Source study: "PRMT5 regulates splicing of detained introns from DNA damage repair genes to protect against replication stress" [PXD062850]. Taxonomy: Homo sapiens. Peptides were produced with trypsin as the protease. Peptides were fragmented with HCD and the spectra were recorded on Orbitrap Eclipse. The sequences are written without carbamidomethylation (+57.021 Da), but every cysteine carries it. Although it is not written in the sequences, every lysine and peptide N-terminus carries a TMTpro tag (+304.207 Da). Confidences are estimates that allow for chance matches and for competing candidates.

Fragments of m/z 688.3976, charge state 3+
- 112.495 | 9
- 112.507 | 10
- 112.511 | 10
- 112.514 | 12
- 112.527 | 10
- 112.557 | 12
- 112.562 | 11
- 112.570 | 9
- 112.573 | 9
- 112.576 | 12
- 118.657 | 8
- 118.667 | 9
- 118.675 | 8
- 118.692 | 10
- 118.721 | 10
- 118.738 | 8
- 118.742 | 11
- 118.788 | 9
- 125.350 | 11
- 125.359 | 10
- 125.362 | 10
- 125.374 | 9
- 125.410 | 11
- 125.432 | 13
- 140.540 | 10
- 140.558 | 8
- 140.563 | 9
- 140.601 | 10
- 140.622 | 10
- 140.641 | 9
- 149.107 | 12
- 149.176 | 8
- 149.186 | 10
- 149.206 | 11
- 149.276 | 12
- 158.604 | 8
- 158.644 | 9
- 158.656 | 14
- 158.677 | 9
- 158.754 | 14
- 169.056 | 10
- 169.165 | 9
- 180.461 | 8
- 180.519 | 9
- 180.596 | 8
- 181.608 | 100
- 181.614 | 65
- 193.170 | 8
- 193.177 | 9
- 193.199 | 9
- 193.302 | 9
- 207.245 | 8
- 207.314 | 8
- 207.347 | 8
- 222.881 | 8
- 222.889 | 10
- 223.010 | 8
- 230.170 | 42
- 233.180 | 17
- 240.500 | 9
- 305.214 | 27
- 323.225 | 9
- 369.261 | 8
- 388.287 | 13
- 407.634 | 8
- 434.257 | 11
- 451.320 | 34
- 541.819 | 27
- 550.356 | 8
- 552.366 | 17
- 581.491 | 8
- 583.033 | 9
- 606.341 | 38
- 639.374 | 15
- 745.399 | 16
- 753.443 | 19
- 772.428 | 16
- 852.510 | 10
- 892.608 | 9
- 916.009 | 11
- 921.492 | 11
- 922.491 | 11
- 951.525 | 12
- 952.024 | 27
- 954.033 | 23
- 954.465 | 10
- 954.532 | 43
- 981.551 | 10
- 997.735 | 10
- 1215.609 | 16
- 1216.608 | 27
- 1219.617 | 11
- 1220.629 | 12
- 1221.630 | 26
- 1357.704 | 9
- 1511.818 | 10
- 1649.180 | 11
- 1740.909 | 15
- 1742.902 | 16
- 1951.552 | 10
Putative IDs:
- KETDEVSNTK: high
Modifications: only the fixed ones
Chemical formula: C70[13C]21H154N16[15N]6O30
Calculated mass: 2062.1728 Da
Backbone bonds with an ion: 6 of 9
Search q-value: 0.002
Protein: Protein PRRC2C (PRRC2C, Q9Y520)
Protein positions: 365-374
Species: Homo sapiens
Neutral mass: 2062.171 Da
Order taken from the database: E2-D4, S7-N8
Fragment annotation:
tag ion: 305.21
b1(2+): 369.26
y1: 451.32
b4(2+): 541.82
y2: 552.37
b5(2+): 606.34
y4: 753.44
y5: 852.51
y6: 981.55
b8: 1511.82